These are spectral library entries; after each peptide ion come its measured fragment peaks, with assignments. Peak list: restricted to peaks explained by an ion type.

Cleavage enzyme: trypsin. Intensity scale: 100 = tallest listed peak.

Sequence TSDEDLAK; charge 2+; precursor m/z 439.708
m/z 147.114: 7 <y_1>,
m/z 161.090: 19 <a_2>,
m/z 171.075: 4 <b_2-H2O>,
m/z 189.086: 24 <b_2>,
m/z 201.127: 3 <y_2-NH3>,
m/z 203.066: 4 <internal SD>,
m/z 218.148: 15 <y_2>,
m/z 286.104: 5 <b_3-H2O>,
m/z 300.155: 3 <internal DLA>,
m/z 304.114: 3 <b_3>,
m/z 331.233: 14 <y_3>,
m/z 389.187: 4 <y_7²⁺>,
m/z 446.257: 10 <y_4>,
m/z 473.189: 6 <internal DEDL>,
m/z 530.183: 5 <b_5-H2O>,
m/z 557.292: 6 <y_5-H2O>,
m/z 575.300: 20 <y_5>,
m/z 673.313: 3 <y_6-NH3>,
m/z 690.339: 100 <y_6>,
m/z 759.344: 8 <y_7-H2O>,
m/z 777.362: 59 <y_7>,
m/z 878.410: 44 <prec>
Posterior probability: 0.99

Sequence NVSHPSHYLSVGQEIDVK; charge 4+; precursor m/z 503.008
m/z 147.113: 61 <y_1>,
m/z 159.113: 4 <internal VS-CO>,
m/z 169.098: 12 <internal VS-H2O>,
m/z 186.087: 13 <internal GQ>,
m/z 186.124: 75 <a_2>,
m/z 187.108: 17 <internal VS>,
m/z 197.103: 3 <internal SH-CO>,
m/z 201.124: 7 <internal LS>,
m/z 207.088: 3 <internal SH-H2O>,
m/z 214.119: 15 <b_2>,
m/z 225.099: 30 <internal SH>,
m/z 228.170: 5 <y_2-H2O>,
m/z 229.118: 13 <internal ID>,
m/z 246.181: 100 <y_2>,
m/z 277.154: 5 <internal YL>,
m/z 315.129: 3 <internal GQE>,
m/z 340.149: 13 <internal EID-H2O>,
m/z 358.158: 4 <internal EID>,
m/z 361.208: 39 <y_3>,
m/z 380.179: 3 <b_7²⁺>,
m/z 420.198: 4 <b_4-H2O>,
m/z 438.206: 12 <b_4>,
m/z 474.293: 32 <y_4>,
m/z 518.247: 4 <b_9²⁺>,
m/z 552.765: 6 <b_10-H2O²⁺>,
m/z 585.327: 7 <y_5-H2O>,
m/z 603.336: 43 <y_5>,
m/z 714.366: 13 <y_6-NH3>,
m/z 759.351: 29 <b_7>,
m/z 771.397: 12 <y_7-NH3>,
m/z 788.415: 22 <y_7>,
m/z 922.407: 7 <b_8>,
m/z 974.501: 5 <y_9>,
m/z 1035.506: 5 <b_9>
Posterior probability: 0.99

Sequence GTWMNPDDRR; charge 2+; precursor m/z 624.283
m/z 87.055: 7 <immonium N>,
m/z 112.087: 8 <immonium R-NH3>,
m/z 159.079: 5 <b_2>,
m/z 159.092: 100 <immonium W>,
m/z 175.119: 48 <y_1>,
m/z 313.208: 5 <y_2-H2O>,
m/z 314.196: 5 <y_2-NH3>,
m/z 327.147: 39 <b_3-H2O>,
m/z 331.220: 48 <y_2>,
m/z 345.156: 22 <b_3>,
m/z 428.237: 5 <y_3-H2O>,
m/z 432.169: 8 <internal WMN>,
m/z 442.157: 6 <internal NPDD>,
m/z 446.247: 6 <y_3>,
m/z 641.295: 16 <y_5-NH3>,
m/z 658.329: 4 <y_5>,
m/z 755.346: 18 <y_6-NH3>,
m/z 886.390: 5 <y_7-NH3>
Posterior probability: 0.99